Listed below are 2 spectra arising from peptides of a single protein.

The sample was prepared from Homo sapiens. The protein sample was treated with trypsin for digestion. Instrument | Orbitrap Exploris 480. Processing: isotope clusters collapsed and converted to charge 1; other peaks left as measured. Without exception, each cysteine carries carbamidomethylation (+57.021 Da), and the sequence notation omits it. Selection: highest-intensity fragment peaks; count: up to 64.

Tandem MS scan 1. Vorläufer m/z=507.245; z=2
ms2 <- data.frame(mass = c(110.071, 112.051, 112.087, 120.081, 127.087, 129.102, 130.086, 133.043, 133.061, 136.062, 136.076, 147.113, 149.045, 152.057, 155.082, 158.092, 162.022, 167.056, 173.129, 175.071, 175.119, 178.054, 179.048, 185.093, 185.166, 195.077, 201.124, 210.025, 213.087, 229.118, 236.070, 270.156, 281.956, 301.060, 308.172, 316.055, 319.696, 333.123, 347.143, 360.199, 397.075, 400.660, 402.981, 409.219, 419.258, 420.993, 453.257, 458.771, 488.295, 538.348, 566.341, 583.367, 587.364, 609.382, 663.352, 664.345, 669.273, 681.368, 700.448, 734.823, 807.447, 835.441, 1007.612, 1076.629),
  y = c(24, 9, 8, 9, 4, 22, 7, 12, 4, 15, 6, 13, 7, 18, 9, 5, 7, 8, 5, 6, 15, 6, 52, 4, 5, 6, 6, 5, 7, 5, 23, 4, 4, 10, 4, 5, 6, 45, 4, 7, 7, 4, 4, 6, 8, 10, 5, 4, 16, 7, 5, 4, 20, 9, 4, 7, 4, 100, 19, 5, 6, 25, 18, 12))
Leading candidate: RPGAALDPGC (confident, 99%)
Fragment ions: imm(R-NH3) 112.087, imm(C(cam)) 133.043, y1+ 179.048, y2+ 236.070, y3+ 333.123, b9-H2O++ 409.219, b5+ 453.257, a6+ 538.348, b6+ 566.341, b7-H2O+ 663.352, b7-NH3+ 664.345, b7+ 681.368, a9+ 807.447, b9+ 835.441

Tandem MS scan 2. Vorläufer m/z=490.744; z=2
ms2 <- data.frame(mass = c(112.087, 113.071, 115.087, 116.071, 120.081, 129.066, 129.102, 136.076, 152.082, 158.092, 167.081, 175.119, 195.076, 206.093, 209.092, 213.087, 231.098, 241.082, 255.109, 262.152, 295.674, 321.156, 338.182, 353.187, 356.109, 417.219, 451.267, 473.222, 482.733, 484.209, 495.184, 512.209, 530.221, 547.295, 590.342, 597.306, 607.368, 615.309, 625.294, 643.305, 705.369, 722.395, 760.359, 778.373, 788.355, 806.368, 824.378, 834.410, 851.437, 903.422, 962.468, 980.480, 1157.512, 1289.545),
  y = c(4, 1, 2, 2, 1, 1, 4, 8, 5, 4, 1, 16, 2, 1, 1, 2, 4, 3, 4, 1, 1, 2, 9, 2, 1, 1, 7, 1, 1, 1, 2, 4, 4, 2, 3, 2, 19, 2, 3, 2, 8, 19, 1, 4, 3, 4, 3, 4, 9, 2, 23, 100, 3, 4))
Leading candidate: EEDRIYR (confident, 99%)
Fragment ions: imm(R-NH3) 112.087, imm(Y) 136.076, y1-NH3+ 158.092, y1+ 175.119, a2+ 231.098, b2-H2O+ 241.082, y4-NH3++ 295.674, y2-NH3+ 321.156, y2+ 338.182, y5-NH3++ 353.187, b3-H2O+ 356.109, y6-H2O++ 417.219, y3+ 451.267, b4-H2O+ 512.209, b4+ 530.221, y4-NH3+ 590.342, y4+ 607.368, a5+ 615.309, b5-H2O+ 625.294, b5+ 643.305, y5-NH3+ 705.369, y5+ 722.395, a6+ 778.373, b6-H2O+ 788.355, b6+ 806.368, y6-NH3+ 834.410, y6+ 851.437, prec+ 980.480

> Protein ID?
Acetyl-CoA carboxylase 1 (ACACA, Q13085).